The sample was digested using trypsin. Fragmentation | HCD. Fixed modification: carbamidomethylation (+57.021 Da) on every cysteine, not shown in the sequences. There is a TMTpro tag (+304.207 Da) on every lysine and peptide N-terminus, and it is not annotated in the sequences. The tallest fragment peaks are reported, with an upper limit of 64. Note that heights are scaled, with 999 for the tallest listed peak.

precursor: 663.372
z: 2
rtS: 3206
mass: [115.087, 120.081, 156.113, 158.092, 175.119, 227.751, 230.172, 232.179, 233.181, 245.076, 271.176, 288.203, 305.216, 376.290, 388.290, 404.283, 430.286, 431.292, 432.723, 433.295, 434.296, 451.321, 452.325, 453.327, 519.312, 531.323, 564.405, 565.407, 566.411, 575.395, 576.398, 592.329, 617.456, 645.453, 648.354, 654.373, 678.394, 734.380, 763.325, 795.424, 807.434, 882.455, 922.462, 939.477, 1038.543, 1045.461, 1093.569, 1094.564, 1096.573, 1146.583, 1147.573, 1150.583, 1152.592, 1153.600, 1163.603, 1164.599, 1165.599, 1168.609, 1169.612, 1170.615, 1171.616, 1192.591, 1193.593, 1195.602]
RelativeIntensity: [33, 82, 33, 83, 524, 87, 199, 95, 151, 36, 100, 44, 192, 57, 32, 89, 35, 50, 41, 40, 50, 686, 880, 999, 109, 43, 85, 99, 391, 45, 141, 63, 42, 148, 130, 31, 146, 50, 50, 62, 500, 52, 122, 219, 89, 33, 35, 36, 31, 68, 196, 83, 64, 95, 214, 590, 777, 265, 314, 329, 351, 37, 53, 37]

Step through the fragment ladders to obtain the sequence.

Precursor record: m/z 663.372 | charge 2+ | neutral mass 1324.729 Da.

In the y series, reading runs from the C-terminus and begins at water plus a proton (19.018):
y1 175.119: +156.101 = R
y2 288.203: +113.084 = L/I
y? 531.323: +243.120 = maybe G + W, or R + S; order not shown
y? 678.394: +147.071 = F
y? 807.434: +129.040 = E
y? 922.462: +115.028 = D
Delta mass, final y ion to intact peptide (MH+): 403.27 = V with the terminal +304.21

b series (read from the N-terminus; start 1.007, a proton):
b1 404.283: +403.276 = V with the terminal +304.21
b2 519.312: +115.029 = D
b3 648.354: +129.042 = E
b4 795.424: +147.070 = F
b5 882.455: +87.031 = S
b6 939.477: +57.022 = G
b7 1038.543: +99.066 = V
Mass difference, last b ion to MH+ minus H2O: 269.18 = maybe L/I + R; order not shown

The peptide VDEFSGVLR is the match, with a theoretical mass of 1324.731 Da. Caveat: nothing in these steps tells L from I.

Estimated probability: 99%
Peak assignments: 175.119 is y1 +R; 288.203 is y2 +L; 531.323 is y5 +SGV; 678.394 is y6 +F; 807.434 is y7 +E; 922.462 is y8 +D; 404.283 is b1 +V; 519.312 is b2 +D; 648.354 is b3 +E; 795.424 is b4 +F; 882.455 is b5 +S; 939.477 is b6 +G; 1038.543 is b7 +V; 158.092 is y1-NH3; 271.176 is y2-NH3; 376.290 is a1; 654.373 is precursor-H2O++; 120.081 is imm(F); 305.216 is tag ion